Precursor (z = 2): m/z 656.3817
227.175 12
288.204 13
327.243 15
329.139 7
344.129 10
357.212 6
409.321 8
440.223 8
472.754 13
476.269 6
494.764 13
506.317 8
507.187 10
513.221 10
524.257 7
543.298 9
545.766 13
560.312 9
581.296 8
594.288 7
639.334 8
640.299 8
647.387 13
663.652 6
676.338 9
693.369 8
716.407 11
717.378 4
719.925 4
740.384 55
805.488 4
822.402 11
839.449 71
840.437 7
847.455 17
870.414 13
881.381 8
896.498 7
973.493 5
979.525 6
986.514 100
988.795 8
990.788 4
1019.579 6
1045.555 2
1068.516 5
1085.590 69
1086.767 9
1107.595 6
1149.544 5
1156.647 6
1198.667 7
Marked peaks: y4 (476.269); y5 +Y (639.334); y6 +T (740.384); y7 +V (839.449); y8 +F (986.514); y9 +V (1085.590); y9++ (543.298); y10 +L (1198.667); b2 +LL (227.175); p-H2O++ (647.387)
ID: LLVFVTYDLTK, almost certain
PTMs: none
Cleavages seen: 7 of 10
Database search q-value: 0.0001
Source protein: DoxX protein (SAMN05444388_10477, A0A1M5M9B8)
Residues: 269-279
Taxon: Flavobacterium johnsoniae
Precursor neutral mass: 1310.749 Da
Order not shown by the fragments: D8-K11

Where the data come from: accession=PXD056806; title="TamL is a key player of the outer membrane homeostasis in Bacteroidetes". This sample is of Flavobacterium johnsoniae origin. Sample conditions: medium: CYE medium. Protease: trypsin. MS instrument: timsTOF Pro.